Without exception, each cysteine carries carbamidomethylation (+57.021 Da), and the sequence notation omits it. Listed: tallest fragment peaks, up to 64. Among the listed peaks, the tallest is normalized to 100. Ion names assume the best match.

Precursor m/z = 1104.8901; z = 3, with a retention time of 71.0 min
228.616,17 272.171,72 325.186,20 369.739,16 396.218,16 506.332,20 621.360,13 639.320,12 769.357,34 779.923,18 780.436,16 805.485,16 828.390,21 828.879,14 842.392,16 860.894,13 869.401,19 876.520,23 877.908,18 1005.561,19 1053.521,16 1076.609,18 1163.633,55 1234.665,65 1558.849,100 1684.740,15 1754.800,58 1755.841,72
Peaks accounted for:
ion	m/z
y4	506.332
y5	621.360
y7	805.485
y8	876.520
y9	1005.561
y10	1076.609
y11	1163.633
y12	1234.665
y15	1558.849
y15²⁺	779.923
b17²⁺	842.392
b18	1754.800
b18²⁺	877.908
b18-NH3²⁺	869.401
PNL internal	325.186
Rank 1: ALKDAGHNTNVGDEGGFAPNLASAEAALDFIVK (90%)
Modifications: none
Elemental formula: C145H226N40O49
Precursor mass error: +1.9 ppm
Explained intensity: 59%
Cleavages seen: 10 of 32
Protein match: Enolase (eno, B8GW68)
Position in protein: 192-224

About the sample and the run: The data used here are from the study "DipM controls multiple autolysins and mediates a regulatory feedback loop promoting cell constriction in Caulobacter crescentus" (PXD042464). The sample analysed here came from Caulobacter vibrioides. Experimental condition: strain: NA1000 derivative; material: cells; extract: anti-FLAG co-immunoprecipitation after formaldehyde crosslinking. The enzyme used for digestion was trypsin. Measured on Q Exactive Plus (HCD).